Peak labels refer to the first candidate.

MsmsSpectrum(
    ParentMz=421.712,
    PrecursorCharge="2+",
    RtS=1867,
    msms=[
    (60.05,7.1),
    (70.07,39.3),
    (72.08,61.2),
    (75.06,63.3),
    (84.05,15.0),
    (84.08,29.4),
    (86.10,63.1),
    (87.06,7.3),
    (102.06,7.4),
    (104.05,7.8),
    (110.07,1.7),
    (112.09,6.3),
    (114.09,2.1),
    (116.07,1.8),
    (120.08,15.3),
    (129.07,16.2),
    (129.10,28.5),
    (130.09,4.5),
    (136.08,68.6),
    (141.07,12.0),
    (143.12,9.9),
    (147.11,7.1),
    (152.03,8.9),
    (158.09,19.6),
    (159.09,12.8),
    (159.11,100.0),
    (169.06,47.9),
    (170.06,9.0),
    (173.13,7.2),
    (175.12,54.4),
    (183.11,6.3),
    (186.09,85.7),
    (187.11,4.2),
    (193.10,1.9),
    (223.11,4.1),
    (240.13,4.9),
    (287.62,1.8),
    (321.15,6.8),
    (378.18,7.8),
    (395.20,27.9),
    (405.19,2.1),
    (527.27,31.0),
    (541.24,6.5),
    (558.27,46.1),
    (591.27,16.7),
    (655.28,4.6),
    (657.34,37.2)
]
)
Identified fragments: immonium V (72.08), immonium Q-17 (84.05), immonium R-17 (112.09), immonium Y (136.08), a2 (158.09), b2-17 (169.06), y1 (175.12), b2 (186.09), y2-17 (321.15), y3-17 (378.18), y3 (395.20), y4-17 (541.24), y4 (558.27), y5 (657.34)
What it could be: {"GQVYGYR": 0.98}
Chemical formula: C38H55N11O11
Calculated mass: 841.4083 Da
Cleavages seen: 4 of 6
Measured neutral mass: 841.409 Da

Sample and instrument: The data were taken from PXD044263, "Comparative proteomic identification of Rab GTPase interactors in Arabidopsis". Sample source (organism): Arabidopsis thaliana. For digestion, trypsin was used. Mass spectrometer used: Q Exactive.